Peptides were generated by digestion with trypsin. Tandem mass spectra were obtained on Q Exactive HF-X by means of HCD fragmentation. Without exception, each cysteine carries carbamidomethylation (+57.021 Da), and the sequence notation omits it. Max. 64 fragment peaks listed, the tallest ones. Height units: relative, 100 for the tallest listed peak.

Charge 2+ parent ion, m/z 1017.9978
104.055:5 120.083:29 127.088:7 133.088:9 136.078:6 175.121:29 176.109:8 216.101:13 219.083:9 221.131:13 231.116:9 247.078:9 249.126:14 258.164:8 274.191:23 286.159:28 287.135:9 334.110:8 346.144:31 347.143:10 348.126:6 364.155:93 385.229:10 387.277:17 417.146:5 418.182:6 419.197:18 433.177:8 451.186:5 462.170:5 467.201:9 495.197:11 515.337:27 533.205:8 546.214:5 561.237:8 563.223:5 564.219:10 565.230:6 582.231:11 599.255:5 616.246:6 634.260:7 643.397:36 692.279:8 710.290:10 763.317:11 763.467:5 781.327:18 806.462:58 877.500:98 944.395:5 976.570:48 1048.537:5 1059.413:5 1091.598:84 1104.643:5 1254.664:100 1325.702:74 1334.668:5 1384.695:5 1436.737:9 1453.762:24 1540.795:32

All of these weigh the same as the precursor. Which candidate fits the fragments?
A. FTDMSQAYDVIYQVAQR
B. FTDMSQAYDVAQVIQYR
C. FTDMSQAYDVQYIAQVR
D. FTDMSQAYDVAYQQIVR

Which one? D, FTDMSQAYDVAYQQIVR. b and y ions matched: 16 for A, 17 for B, 17 for C and 21 for D.

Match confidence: 99%
Labelled peaks: 1254.664: y10 | 877.500: y7 | 364.155: b3 | 1091.598: y9 | 1325.702: y11 | 806.462: y6 | 976.570: y8 | 643.397: y5 | 1540.795: y13 | 346.144: b3-H2O | 120.083: F immonium | 175.121: y1 | 515.337: y4 | 1453.762: y12 | 274.191: y2 | 781.327: b7 | 387.277: y3 | 249.126: b2 | 221.131: a2 | 216.101: internal SQ | 582.231: b5 | 763.317: b7-H2O | 495.197: b4 | 710.290: b6 | 564.219: b5-H2O | 347.143: internal MSQ | 247.078: internal DM | 231.116: b2-H2O | 219.083: internal MS | 467.201: a4 | 1436.737: y12-NH3 | 692.279: b6-H2O | 334.110: internal DMS | 418.182: internal MSQA | 136.078: Y immonium | 348.126: internal TDM | 1059.413: b9 | 104.055: M immonium | 462.170: internal DMSQ | 944.395: b8